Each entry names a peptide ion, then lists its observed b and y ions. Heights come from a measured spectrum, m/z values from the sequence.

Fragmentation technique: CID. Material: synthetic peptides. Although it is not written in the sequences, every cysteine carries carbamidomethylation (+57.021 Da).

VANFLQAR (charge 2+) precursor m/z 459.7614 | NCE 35
[171.113, 24] "b2"
[175.119, 8] "y1"
[246.156, 19] "y2"
[285.156, 17] "b3"
[317.687, 1] "y5^2"
[374.215, 76] "y3"
[410.227, 4] "y7^2"
[432.224, 100] "b4"
[487.299, 77] "y4"
[545.308, 18] "b5"
[634.367, 36] "y5"
[673.367, 8] "b6"
[744.404, 4] "b7"
[748.410, 80] "y6"
[819.447, 10] "y7"

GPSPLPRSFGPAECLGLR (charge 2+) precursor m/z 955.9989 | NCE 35
[345.224, 4] "y3"
[452.250, 7] "b5"
[458.309, 11] "y4"
[582.812, 4] "b12^2"
[603.800, 4] "y11^2"
[618.339, 89] "y5"
[647.333, 7] "b13^2"
[681.851, 7] "y12^2"
[705.404, 21] "b7"
[727.348, 11] "b14^2"
[730.377, 54] "y13^2"
[747.382, 14] "y6"
[783.890, 7] "b15^2"
[786.919, 7] "y14^2"
[792.436, 18] "b8"
[812.401, 11] "b16^2"
[818.419, 7] "y7"
[835.446, 96] "y15^2"
[868.943, 7] "b17^2"
[878.962, 71] "y16^2"
[915.472, 54] "y8"
[927.488, 36] "y17^2"
[939.505, 50] "b9"
[972.493, 43] "y9"
[996.526, 25] "b10"
[1093.579, 7] "b11"
[1119.562, 39] "y10"
[1164.616, 14] "b12"
[1206.594, 68] "y11"
[1293.659, 100] "b13"
[1362.695, 11] "y12"
[1453.689, 7] "b14"
[1566.773, 11] "b15"
[1623.795, 7] "b16"
[1736.879, 36] "b17"

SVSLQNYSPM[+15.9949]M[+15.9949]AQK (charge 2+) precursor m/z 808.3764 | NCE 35
[274.140, 2] "b3"
[275.171, 2] "y2"
[346.208, 3] "y3"
[387.224, 3] "b4"
[493.244, 5] "y4"
[494.217, 1] "y8^2"
[515.282, 6] "b5"
[551.239, 1] "y9^2"
[615.268, 9] "y10^2"
[629.325, 7] "b6"
[640.279, 4] "y5"
[671.810, 13] "y11^2"
[715.326, 38] "y12^2"
[737.332, 83] "y6"
[764.860, 2] "y13^2"
[792.389, 22] "b7"
[824.364, 100] "y7"
[879.421, 12] "b8"
[987.427, 35] "y8"
[1101.470, 44] "y9"
[1123.509, 2] "b10"
[1229.529, 14] "y10"
[1270.544, 3] "b11"
[1341.581, 4] "b12"
[1342.613, 3] "y11"
[1429.645, 2] "y12"
[1469.640, 10] "b13"

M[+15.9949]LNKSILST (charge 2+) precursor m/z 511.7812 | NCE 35
[207.098, 30] "y2"
[320.182, 5] "y3"
[408.736, 20] "b7^2"
[438.263, 15] "y8^2"
[452.252, 95] "b8^2"
[503.265, 30] "b4"
[703.381, 30] "b6"
[762.436, 5] "y7"
[816.465, 100] "b7"
[903.497, 15] "b8"

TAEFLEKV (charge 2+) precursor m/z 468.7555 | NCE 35
[173.092, 35] "b2"
[246.181, 18] "y2"
[302.135, 18] "b3"
[375.224, 21] "y3"
[382.713, 5] "y6^2"
[410.216, 62] "b7^2"
[418.232, 4] "y7^2"
[449.203, 12] "b4"
[488.308, 26] "y4"
[562.287, 12] "b5"
[635.376, 48] "y5"
[691.330, 42] "b6"
[764.419, 100] "y6"
[819.425, 37] "b7"
[835.456, 4] "y7"

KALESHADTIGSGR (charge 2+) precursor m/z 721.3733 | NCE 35
[232.140, 2] "y2"
[313.223, 8] "b3"
[319.172, 4] "y3"
[376.194, 30] "y4"
[442.266, 12] "b4"
[457.228, 8] "y9^2"
[489.278, 12] "y5"
[500.744, 17] "y10^2"
[529.298, 9] "b5"
[565.265, 7] "y11^2"
[590.326, 100] "y6"
[605.807, 3] "b12^2"
[621.807, 71] "y12^2"
[634.318, 3] "b13^2"
[657.326, 92] "y13^2"
[666.357, 27] "b6"
[705.353, 49] "y7"
[737.394, 15] "b7"
[776.390, 68] "y8"
[852.421, 57] "b8"
[913.449, 66] "y9"
[953.469, 5] "b9"
[1000.481, 91] "y10"
[1066.553, 20] "b10"
[1123.574, 4] "b11"
[1129.523, 35] "y11"
[1210.606, 3] "b12"
[1242.607, 11] "y12"
[1267.628, 4] "b13"
[1313.644, 8] "y13"

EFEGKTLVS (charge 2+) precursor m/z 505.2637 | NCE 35
[205.118, 30] "y2"
[277.118, 11] "b2"
[318.202, 3] "y3"
[367.208, 16] "y7^2"
[403.208, 5] "b7^2"
[406.161, 8] "b3"
[419.250, 16] "y4"
[440.742, 3] "y8^2"
[452.742, 100] "b8^2"
[463.182, 3] "b4"
[547.345, 7] "y5"
[591.277, 3] "b5"
[604.366, 51] "y6"
[733.409, 25] "y7"
[805.409, 18] "b7"
[904.477, 16] "b8"

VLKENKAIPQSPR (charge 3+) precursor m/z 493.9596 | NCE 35
[171.131, 1] "b3^2"
[175.119, 6] "y1"
[213.160, 8] "b2"
[272.172, 6] "y2"
[292.674, 50] "b5^2"
[341.255, 1] "b3"
[349.203, 5] "y6^2"
[356.721, 6] "b6^2"
[359.204, 10] "y3"
[384.722, 3] "y7^2"
[392.240, 9] "b7^2"
[448.782, 55] "b8^2"
[470.297, 21] "b4"
[487.262, 11] "y4"
[505.791, 7] "y9^2"
[561.338, 14] "b10^2"
[570.312, 16] "y10^2"
[584.340, 100] "b5"
[604.854, 4] "b11^2"
[634.359, 74] "y11^2"
[653.380, 6] "b12^2"
[690.902, 5] "y12^2"
[697.399, 11] "y6"
[712.435, 6] "b6"
[768.436, 7] "y7"
[783.472, 3] "b7"
[896.531, 15] "y8"

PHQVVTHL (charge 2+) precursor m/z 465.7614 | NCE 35
[235.119, 95] "b2"
[269.161, 17] "y2"
[363.178, 19] "b3"
[370.208, 24] "y3"
[400.214, 100] "b7^2"
[417.235, 90] "y7^2"
[561.314, 16] "b5"
[568.345, 29] "y5"
[662.362, 14] "b6"
[696.404, 69] "y6"
[799.421, 5] "b7"
[833.463, 3] "y7"

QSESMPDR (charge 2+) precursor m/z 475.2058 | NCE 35
[175.119, 3] "y1"
[216.098, 2] "b2"
[290.146, 2] "y2"
[345.140, 3] "b3"
[367.661, 1] "y6^2"
[387.199, 100] "y3"
[518.239, 12] "y4"
[563.213, 2] "b5"
[605.271, 11] "y5"
[734.314, 6] "y6"
[775.293, 2] "b7"
[821.346, 1] "y7"

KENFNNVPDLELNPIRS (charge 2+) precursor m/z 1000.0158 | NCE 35
[472.288, 10] "y4"
[586.331, 6] "y5"
[633.299, 1] "b5"
[683.870, 1] "y12^2"
[699.415, 9] "y6"
[747.342, 3] "b6"
[812.902, 7] "b14^2"
[828.457, 8] "y7"
[846.410, 17] "b7"
[941.541, 29] "y8"
[943.463, 2] "b8"
[947.495, 18] "b16^2"
[1056.568, 3] "y9"
[1058.490, 16] "b9"
[1153.621, 100] "y10"
[1171.574, 2] "b10"
[1252.690, 10] "y11"
[1300.617, 4] "b11"
[1366.733, 6] "y12"
[1413.701, 5] "b12"
[1480.775, 5] "y13"
[1527.744, 6] "b13"
[1627.844, 3] "y14"
[1741.887, 3] "y15"

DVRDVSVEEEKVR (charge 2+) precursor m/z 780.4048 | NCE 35
[371.204, 1] "b3"
[402.282, 2] "y3"
[486.231, 2] "b4"
[531.325, 3] "y4"
[660.367, 3] "y5"
[673.357, 3] "y11^2"
[722.891, 100] "y12^2"
[771.400, 3] "b7"
[900.442, 2] "b8"
[975.511, 2] "y8"
[1029.485, 2] "b9"
[1074.579, 3] "y9"
[1158.527, 2] "b10"
[1189.606, 3] "y10"